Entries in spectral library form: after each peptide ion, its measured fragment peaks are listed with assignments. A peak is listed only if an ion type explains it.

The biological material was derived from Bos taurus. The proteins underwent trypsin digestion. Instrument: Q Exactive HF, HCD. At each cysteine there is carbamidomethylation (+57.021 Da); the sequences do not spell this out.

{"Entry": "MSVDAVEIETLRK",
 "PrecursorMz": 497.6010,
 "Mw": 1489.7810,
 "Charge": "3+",
 "mzs": [147.112, 191.084, 219.079, 286.139, 302.134, 373.172, 517.348, 587.326, 646.389, 759.465, 888.517, 987.571, 1173.641],
 "intensities": [75, 41, 49, 42, 54, 40, 27, 20, 100, 66, 93, 38, 28],
 "ion": ["y1", "a2", "b2", "internal VDA", "internal SVD", "internal SVDA", "y4", "y10++", "y5", "y6", "y7", "y8", "y10"]}
Estimated probability: 99%

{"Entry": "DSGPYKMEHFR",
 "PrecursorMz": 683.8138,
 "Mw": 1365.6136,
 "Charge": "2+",
 "mzs": [155.081, 175.119, 185.056, 233.129, 242.078, 261.125, 318.145, 322.186, 357.140, 389.219, 459.248, 502.188, 554.279, 582.780, 588.289, 626.302, 674.809, 675.303, 719.328, 779.339, 847.427, 908.381, 1010.487, 1107.535],
 "intensities": [16, 53, 15, 30, 17, 11, 10, 28, 14, 14, 52, 8, 27, 24, 39, 43, 14, 18, 100, 9, 50, 12, 25, 14],
 "ion": ["internal GP", "y1", "b2-H2O", "internal PY-CO", "b3-H2O", "internal PY", "internal GPY", "y2", "b4", "internal PYK", "y3", "b5-H2O", "y8++", "y9++", "y4", "y10++", "p-H2O++", "p-NH3++", "y5", "b7", "y6", "b8", "y7", "y8"]}
Estimated probability: 99%